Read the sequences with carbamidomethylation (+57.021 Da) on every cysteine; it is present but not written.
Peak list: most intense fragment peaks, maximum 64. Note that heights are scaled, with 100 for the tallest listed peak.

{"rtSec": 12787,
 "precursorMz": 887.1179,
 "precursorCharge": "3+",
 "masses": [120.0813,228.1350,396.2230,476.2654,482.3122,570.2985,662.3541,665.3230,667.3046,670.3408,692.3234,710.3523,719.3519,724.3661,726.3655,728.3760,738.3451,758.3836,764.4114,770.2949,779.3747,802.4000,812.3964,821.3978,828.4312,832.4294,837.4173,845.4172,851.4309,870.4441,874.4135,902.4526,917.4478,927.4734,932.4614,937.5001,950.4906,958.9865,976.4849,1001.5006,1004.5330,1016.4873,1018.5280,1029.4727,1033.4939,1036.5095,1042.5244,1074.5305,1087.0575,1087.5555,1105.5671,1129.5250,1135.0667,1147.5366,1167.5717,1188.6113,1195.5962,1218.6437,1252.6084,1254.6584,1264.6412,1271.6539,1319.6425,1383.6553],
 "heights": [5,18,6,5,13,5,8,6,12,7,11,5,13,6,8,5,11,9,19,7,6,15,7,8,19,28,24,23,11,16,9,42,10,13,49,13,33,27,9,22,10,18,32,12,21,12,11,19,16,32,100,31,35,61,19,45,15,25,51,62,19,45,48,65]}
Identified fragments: [(1383.66, "y13"), (1252.61, "y12"), (1188.61, "y12-CH4SO"), (902.45, "y17(2+)"), (950.49, "y18-NH3(2+)"), (1129.53, "b22-NH3(2+)"), (958.99, "y18(2+)"), (1001.50, "y9"), (1264.64, "y24-H2O(2+)"), (228.14, "b2"), (1195.60, "y11"), (927.47, "y8-NH3"), (482.31, "y4"), (692.32, "y13(2+)"), (976.48, "b9-NH3"), (821.40, "b16-NH3(2+)"), (396.22, "b4-H2O"), (724.37, "b14-NH3(2+)")]
Putative peptide: LNVSVDDIHALVMGGHGDTM[Oxidation]VPLPR, 90%
Modified residues: oxidation on M20 | Elemental formula: C114H187N33O36S2 | Theoretical neutral mass: 2658.3258 Da | Backbone bonds with an ion: 8 of 24 | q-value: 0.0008 | Measured neutral mass: 2658.332 Da | Order not shown by the fragments: L1-N2, V3-D7, H9-V12, G15-H16, G17-V21, P22-R25
Apparently also in the isolation window: AAAETSENEHECELDTELSATLNTSSTSFTFR, 4+, precursor 887.90. Ions: y6 758.38, y7 845.42, y9 1033.49, y10 1147.54

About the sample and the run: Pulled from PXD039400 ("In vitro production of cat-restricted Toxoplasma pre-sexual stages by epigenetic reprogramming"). The study covers Homo sapiens and Toxoplasma gondii RH. The study tests whether the transcription factors AP2XII-1 and AP2XI-2 repress merozoite genes in Toxoplasma tachyzoites. Human fibroblasts were infected with an RH strain in which both factors carry auxin-inducible degrons. The cells were treated with indole-3-acetic acid for 24, 32 or 48 h or mock-treated, and whole-proteome changes were measured in three biological replicates per condition. Experimental condition: strain: RH AP2XII-1 mAID / AP2XI-2 mAID; material: infected human foreskin fibroblast cells; genotype: AP2XII-1 and AP2XI-2 conditional double knockdown (auxin-inducible degron); treatment: indole-3-acetic acid (AP2 depletion); time: 48 h; medium: DMEM with 10% fetal bovine serum. Cleaved with trypsin. The instrument in this experiment was Q Exactive HF.